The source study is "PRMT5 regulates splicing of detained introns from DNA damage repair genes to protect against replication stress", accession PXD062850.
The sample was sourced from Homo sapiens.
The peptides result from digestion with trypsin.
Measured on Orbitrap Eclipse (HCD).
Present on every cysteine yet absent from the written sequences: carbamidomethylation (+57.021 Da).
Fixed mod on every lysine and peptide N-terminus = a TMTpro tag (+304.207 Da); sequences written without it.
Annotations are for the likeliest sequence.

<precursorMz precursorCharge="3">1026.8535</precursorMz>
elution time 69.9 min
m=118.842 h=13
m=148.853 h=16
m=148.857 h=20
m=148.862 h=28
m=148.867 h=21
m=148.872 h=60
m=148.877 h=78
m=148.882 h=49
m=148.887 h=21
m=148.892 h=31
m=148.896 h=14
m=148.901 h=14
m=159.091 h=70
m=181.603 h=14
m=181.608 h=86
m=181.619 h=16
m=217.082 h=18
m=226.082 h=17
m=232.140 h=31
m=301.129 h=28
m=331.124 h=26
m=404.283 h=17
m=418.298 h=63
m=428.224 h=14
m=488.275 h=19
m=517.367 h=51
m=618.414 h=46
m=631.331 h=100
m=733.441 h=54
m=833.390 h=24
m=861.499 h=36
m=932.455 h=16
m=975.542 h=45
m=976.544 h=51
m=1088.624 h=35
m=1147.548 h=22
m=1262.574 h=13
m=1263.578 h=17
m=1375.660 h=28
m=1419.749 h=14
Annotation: 232.140 (y2 +GR), 631.331 (y5 +WNV), 833.390 (y7 +SD), 932.455 (y8 +V), 1147.548 (y11 +SGA), 1262.574 (y12 +D), 1375.660 (y13 +I), 418.298 (b1 +L), 517.367 (b2 +V), 618.414 (b3 +T), 733.441 (b4 +D), 861.499 (b5 +Q), 975.542 (b6 +N), 1088.624 (b7 +I), 428.224 (y4-NH3), 217.082 (int(TD)), 301.129 (int(NW)), 331.124 (int(SEN)), 159.091 (immonium W), 976.544 (b6+i), 1263.578 (y12+i)
Best candidate: LVTDQNISENWVIDSGAVSDWNVGR
Est. probability: 99%
Chemical formula: C128[13C]7H209N35[15N]2O45; Monoisotopic mass: 3077.5379 Da; Explained intensity: 59%; Bond coverage: 14 of 24; Measured neutral mass: 3077.539 Da